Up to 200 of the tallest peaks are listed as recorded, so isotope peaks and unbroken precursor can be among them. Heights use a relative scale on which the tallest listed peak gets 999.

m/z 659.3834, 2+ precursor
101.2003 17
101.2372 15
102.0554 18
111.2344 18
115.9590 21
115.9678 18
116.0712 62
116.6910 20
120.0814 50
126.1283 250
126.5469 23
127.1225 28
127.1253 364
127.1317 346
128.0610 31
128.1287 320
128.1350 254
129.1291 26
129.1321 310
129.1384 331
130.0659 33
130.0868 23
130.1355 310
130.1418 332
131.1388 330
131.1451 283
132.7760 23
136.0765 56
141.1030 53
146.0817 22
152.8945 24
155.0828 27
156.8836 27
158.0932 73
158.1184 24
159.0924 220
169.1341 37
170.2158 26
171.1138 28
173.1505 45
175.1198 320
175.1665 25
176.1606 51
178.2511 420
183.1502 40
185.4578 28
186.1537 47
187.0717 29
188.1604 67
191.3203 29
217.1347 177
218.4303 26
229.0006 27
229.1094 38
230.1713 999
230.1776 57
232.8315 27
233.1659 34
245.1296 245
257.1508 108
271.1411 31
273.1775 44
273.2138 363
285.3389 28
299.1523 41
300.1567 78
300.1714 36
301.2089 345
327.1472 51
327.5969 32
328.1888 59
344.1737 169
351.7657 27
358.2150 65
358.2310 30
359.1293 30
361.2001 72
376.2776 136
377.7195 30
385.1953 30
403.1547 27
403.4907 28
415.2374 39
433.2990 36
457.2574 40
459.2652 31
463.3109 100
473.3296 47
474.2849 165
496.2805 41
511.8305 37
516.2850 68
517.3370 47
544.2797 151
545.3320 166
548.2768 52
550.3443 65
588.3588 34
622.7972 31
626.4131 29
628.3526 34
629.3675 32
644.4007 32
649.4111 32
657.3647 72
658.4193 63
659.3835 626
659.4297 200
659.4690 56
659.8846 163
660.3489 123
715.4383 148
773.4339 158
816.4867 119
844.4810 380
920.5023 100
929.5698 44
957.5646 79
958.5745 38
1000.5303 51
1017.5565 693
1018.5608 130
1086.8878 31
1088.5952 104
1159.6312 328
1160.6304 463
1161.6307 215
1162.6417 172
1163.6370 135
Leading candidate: [+229.1629]-APFIGEIWR [0.99]
Matched intensity: 64%; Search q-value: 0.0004; From protein: Gamma-glutamyltransferase (Dhaf_3867, B8FS95); Residues: 189-197; Taxon: Desulfitobacterium hafniense
Fragment ions:
ion	m/z
y1	175.12
y2	361.20
y3	474.28
y6	773.43
y7	920.50
y8	1017.56
b1	301.21
b3	545.33
b5	715.44
b6	844.48
b7	957.56
y1-17	158.09
y2-17	344.17
y3-17	457.26
y8-17	1000.53
a1	273.21
a3	517.34
a6	816.49
a7	929.57
precursor^2+	659.38
int. IGE	300.16
int. PFI	358.22
int. PFIG	415.24
int. PFIGE	544.28
int. PFIGEI	657.36
immonium E	102.06
immonium F	120.08
immonium W	159.09
whole tag	230.17
reporter	126.13
reporter	127.12
reporter	127.13
reporter	127.13
reporter	128.13
reporter	128.14
reporter	129.13
reporter	129.13
reporter	129.14
reporter	130.14
reporter	130.14
reporter	131.14
reporter	131.15
precursor^2+ isotope	659.88
b7 isotope	958.57
y8 isotope	1018.56

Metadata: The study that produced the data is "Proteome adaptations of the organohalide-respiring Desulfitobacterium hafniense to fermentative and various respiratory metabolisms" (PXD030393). Species of origin: Desulfitobacterium hafniense DCB-2. Recorded for this sample: strain: DCB-2; material: cells; extract: OFF-Gel peptide fraction; fraction: 07. Proteolysis was carried out with trypsin. MS/MS on Orbitrap Fusion Lumos, fragmentation by HCD.